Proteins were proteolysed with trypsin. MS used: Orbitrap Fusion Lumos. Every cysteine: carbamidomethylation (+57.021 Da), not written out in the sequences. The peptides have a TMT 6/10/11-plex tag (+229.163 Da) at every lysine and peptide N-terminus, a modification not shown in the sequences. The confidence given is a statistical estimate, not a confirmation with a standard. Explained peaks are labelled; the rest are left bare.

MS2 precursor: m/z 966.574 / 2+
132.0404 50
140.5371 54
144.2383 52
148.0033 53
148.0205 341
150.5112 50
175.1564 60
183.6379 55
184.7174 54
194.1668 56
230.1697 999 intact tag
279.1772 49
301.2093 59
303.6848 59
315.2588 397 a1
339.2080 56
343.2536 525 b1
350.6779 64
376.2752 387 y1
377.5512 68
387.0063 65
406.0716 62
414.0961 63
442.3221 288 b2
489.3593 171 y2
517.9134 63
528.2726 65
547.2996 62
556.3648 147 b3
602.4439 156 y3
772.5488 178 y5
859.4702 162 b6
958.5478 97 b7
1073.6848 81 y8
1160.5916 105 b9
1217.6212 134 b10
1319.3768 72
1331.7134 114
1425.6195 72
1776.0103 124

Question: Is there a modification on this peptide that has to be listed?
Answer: No, none.

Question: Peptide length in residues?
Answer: 14 residues long.

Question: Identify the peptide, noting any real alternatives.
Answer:
1. IVNTSDVSDGILLK (prob. 0.99)

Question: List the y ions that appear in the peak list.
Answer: y1, y2, y3, y5 and y8.

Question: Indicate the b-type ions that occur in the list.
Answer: b1, b2, b3, b6, b7, b9 and b10.

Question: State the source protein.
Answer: Intermembrane lipid transfer protein VPS13C (Vps13c, Q8BX70), residues 1492 to 1505.